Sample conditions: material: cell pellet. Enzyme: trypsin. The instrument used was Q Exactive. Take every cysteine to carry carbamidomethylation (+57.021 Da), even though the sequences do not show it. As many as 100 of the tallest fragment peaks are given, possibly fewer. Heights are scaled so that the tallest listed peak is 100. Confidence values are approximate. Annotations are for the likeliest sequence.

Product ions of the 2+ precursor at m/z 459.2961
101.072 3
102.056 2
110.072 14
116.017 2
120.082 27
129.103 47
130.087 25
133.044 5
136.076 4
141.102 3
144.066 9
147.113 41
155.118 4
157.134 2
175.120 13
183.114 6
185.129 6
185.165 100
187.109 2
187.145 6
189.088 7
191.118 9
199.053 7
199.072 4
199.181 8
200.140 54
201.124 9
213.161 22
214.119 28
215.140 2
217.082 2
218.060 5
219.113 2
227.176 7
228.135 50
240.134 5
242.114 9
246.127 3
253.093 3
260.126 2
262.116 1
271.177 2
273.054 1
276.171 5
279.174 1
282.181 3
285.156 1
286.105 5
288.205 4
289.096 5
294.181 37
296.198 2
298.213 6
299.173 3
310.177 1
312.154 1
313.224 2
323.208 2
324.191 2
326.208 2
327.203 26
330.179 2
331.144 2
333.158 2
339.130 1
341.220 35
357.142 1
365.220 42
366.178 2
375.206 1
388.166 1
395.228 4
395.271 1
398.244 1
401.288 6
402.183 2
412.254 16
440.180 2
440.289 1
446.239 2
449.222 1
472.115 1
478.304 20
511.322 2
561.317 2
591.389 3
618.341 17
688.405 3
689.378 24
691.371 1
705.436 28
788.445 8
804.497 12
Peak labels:
| m/z | ion |
|---|---|
| 147.113 | y(1) |
| 294.181 | y(2) |
| 365.220 | y(3) |
| 478.304 | y(4) |
| 591.389 | y(5) |
| 296.198 | y(5)++ |
| 705.436 | y(6) |
| 804.497 | y(7) |
| 213.161 | b(2) |
| 327.203 | b(3) |
| 440.289 | b(4) |
| 129.103 | y(1)-H2O |
| 130.087 | y(1)-NH3 |
| 276.171 | y(2)-H2O |
| 688.405 | y(6)-NH3 |
| 310.177 | b(3)-NH3 |
| 185.165 | a(2) |
| 157.134 | int IA-CO |
| 185.129 | int IA |
| 191.118 | int AF-CO |
| 199.181 | int LI-CO |
| 200.140 | int NL-CO |
| 214.119 | int VN |
| 219.113 | int AF |
| 227.176 | int LI |
| 228.135 | int NL |
| 298.213 | int LIA |
| 341.220 | int NLI |
| 412.254 | int NLIA |
| 120.082 | immonium F |
First choice: IVNLIAFK (confidence 99%)
Modified residues: none; Molecular formula: C45H76N10O10; Theoretical neutral mass: 916.5746 Da; Precursor error: +3.3 ppm; Matched intensity: 72%; Cleavages seen: 7 of 7; Neutral mass: 916.578 Da